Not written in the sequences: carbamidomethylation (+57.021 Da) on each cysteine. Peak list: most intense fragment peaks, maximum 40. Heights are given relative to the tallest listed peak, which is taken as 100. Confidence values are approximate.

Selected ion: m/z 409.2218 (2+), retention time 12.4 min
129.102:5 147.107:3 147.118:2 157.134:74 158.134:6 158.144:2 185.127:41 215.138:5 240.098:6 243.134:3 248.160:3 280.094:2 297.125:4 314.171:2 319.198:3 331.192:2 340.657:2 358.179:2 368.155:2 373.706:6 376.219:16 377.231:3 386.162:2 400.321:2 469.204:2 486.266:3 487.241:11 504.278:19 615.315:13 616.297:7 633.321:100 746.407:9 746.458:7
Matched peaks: 248.160 = y2 +TK, 319.198 = y3 +A, 376.219 = y4 +G, 504.278 = y5 +Q, 633.321 = y6 +E, 746.407 = y7 +L, 373.706 = y7²⁺, 185.127 = b2 +AL, 314.171 = b3 +E, 129.102 = y1-H2O, 486.266 = y5-H2O, 615.315 = y6-H2O, 616.297 = y6-NH3, 157.134 = a2, 215.138 = int(LE-CO), 243.134 = int(LE), 358.179 = int(QGAT), 386.162 = int(EQGA)
Peptide: ALEQGATK
P(correct): 0.90
Molecular formula: C34H60N10O13

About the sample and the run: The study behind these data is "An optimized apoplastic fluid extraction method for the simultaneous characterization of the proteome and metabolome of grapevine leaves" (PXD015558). The sample originates from Vitis vinifera. Apoplastic fluid from vacuum-infiltrated leaves; proteins precipitated with ammonium acetate in methanol, separated by 1D gel into two fractions, in-gel trypsin digestion; nanoLC425 Eksigent coupled to a TripleTOF 6600, search against NCBI Vitis vinifera. Experimental condition: material: leaf apoplastic fluid; extract: apoplastic proteins, methanol/ammonium acetate precipitated, in-gel trypsin digest. Digestion of the proteins employed trypsin. Instrument = TripleTOF 6600.